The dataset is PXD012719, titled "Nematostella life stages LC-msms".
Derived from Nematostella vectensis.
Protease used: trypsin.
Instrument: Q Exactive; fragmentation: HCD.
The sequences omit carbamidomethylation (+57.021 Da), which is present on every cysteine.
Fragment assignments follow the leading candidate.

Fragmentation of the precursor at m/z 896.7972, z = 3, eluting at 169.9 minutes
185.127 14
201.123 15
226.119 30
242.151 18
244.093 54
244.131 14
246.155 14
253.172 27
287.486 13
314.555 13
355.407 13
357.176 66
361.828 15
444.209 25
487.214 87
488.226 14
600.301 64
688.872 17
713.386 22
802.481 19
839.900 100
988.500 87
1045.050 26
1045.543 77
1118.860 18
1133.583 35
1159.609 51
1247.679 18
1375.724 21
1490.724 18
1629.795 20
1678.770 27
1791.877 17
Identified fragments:
  185.127 int(IA)
  201.123 int(LS)
  226.119 b(2)-H2O
  242.151 int(LQ)
  244.093 int(QD)
  244.131 b(2)
  246.155 y(2)
  357.176 int(LQD)
  487.214 b(4)
  600.301 b(5)
  713.386 b(6)
  802.481 y(7)
  839.900 y(15)++
  988.500 y(18)++
  1045.050 y(19)++
  1133.583 y(10)
  1375.724 y(12)
  1490.724 y(13)
  1678.770 y(15)
  1791.877 y(16)
Putative peptide: (carb)-SLQDIIAILGMDELSEDDKLTVAR
P(correct): 0.40
Runners-up: something unlisted - 0.60